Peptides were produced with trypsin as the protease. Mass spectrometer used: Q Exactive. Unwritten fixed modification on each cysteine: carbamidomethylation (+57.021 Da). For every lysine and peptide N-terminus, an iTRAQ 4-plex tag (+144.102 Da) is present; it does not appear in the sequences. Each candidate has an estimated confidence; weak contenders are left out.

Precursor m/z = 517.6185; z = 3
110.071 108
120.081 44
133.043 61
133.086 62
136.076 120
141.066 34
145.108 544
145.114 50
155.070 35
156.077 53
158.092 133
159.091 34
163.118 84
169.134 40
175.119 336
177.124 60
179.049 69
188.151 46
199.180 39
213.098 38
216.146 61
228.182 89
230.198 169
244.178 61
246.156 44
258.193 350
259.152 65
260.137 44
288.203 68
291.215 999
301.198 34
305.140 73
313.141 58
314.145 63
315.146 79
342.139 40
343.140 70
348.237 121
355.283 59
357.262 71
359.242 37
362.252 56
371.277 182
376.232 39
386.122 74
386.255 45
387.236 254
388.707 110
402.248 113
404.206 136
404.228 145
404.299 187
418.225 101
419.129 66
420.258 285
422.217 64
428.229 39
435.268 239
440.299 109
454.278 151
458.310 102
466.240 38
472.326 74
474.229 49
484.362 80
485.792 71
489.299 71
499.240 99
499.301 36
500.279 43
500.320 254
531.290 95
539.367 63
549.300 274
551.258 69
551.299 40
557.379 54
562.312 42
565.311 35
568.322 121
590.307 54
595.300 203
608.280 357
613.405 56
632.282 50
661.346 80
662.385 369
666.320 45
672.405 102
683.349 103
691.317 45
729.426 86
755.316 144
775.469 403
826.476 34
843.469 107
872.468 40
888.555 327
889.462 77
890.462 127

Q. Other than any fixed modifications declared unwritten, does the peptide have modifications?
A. No, none to report.

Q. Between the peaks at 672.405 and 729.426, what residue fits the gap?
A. The residue matching the gap of 57.021 is glycine (G), residue mass 57.021.

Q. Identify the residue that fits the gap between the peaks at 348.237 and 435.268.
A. Gap 87.031: serine (S), residue mass 87.032.

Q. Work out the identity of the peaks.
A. 291.215: y(1) +K, 348.237: y(2) +G, 435.268: y(3) +S, 595.300: y(4) +C, 244.178: b(1) +V, 357.262: b(2) +I, 458.310: b(3) +T, 557.379: b(4) +V, 672.405: b(5) +D, 729.426: b(6) +G, 843.469: b(7) +N, 440.299: b(3)-H2O, 539.367: b(4)-H2O, 133.043: immonium C(cam), 145.108: whole tag

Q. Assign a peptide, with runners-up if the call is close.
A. VITVDGNICSGK (confident)

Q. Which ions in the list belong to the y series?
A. y1, y2, y3 and y4.